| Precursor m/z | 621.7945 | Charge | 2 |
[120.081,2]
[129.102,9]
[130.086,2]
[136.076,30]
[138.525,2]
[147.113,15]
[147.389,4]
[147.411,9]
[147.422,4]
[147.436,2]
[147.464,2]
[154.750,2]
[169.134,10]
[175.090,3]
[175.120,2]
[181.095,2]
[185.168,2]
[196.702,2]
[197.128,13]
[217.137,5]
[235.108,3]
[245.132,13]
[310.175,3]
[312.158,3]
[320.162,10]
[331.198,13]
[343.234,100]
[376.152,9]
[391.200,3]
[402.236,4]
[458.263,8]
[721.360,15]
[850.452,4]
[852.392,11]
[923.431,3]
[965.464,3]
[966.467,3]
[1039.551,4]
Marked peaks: 147.113 y1, 331.198 y3, 402.236 y4, 721.360 y7, 852.392 y8, 923.431 y9, 320.162 b3, 391.200 b4, 130.086 y1-17, 129.102 a2, 120.081 imm. F, 136.076 imm. Y
Interpretation: GVYAMGFN(+0.98)APSK
Confidence: 95%
Competing matches: none close
Modified residues: deamidation on N8
Calculated monoisotopic mass: 1241.5751 Da
Error: -0.5 ppm
Bonds covered: 6 of 11
Observed mass: 1241.574 Da
Stretches of unproven order: G1-Y3, G6-N8, P10-S11

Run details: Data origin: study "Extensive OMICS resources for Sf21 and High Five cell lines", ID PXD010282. The study covers Spodoptera frugiperda and Trichoplusia ni. The sample: strain: High Five; material: cells; extract: tryptic peptides, high pH reversed-phase prefractionated; method: MaxQuant Andromeda peak list, HCD FTMS. Digestion of the proteins employed trypsin. Fragment peaks have been charge-reduced to 1+ wherever their charge could be determined.